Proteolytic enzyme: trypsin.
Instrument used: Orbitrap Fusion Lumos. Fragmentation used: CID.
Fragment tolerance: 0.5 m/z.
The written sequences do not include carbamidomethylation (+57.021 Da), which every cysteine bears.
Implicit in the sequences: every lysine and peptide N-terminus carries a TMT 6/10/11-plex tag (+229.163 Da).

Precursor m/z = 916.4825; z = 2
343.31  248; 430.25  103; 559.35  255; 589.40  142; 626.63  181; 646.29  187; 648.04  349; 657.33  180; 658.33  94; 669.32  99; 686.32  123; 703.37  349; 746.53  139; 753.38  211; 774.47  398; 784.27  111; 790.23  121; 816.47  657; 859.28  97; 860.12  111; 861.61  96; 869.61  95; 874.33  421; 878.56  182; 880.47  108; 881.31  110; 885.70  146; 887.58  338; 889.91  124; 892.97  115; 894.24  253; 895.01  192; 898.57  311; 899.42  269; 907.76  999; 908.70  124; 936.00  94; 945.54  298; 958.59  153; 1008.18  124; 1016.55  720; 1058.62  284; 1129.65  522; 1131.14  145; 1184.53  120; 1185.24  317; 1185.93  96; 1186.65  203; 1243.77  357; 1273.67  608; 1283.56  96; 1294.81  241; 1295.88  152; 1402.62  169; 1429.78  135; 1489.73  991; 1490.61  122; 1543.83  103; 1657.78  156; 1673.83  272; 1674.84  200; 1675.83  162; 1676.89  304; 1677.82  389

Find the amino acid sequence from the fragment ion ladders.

Converting the precursor at m/z 916.4825 (2+) to neutral mass gives 1830.950 Da.

y series, read from the C-terminus, starting from water plus a proton (19.018):
y(n) 589.40: +570.38 = residues left unassigned
y(n) 703.37: +113.97 = N
y(n) 816.47: +113.10 = L/I
y(n) 945.54: +129.07 = E
y(n) 1058.62: +113.08 = L/I
y(n) 1186.65: +128.03 = Q
y(n) 1273.67: +87.02 = S
y(n) 1402.62: +128.95 = E
y(n) 1489.73: +87.11 = S
End of the y ladder to MH+: 342.23 = L/I with the terminal +229.16

b ions, from the N-terminus, starting at a proton (1.007):
b1 343.31: +342.30 = L/I with the terminal +229.16
b2 430.25: +86.94 = S
b3 559.35: +129.10 = E
b4 646.29: +86.94 = S
b5 774.47: +128.18 = Q
b6 887.58: +113.11 = L/I
b7 1016.55: +128.97 = E
b8 1129.65: +113.10 = L/I
b9 1243.77: +114.12 = N
b10 1429.78: +186.01 = W
b11 1543.83: +114.05 = N
b12 1657.78: +113.95 = N
Gap between the last b ion and the whole peptide (MH+, less water): 156.17 = R

Peptide: LSESQLELNWNNR | calculated mass: 1830.943 Da. The ladders do not distinguish L from I.

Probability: 0.99
Annotated peaks: 343.31 b1, 430.25 b2, 559.35 b3, 589.40 y4, 646.29 b4, 686.32 y5-17, 703.37 y5, 746.53 a5, 774.47 b5, 816.47 y6, 869.61 b6-18, 887.58 b6, 907.76 precursor-18^2, 945.54 y7, 1016.55 b7, 1058.62 y8, 1129.65 b8, 1186.65 y9, 1243.77 b9, 1273.67 y10, 1402.62 y11, 1429.78 b10, 1489.73 y12, 1490.61 y12+i, 1543.83 b11, 1657.78 b12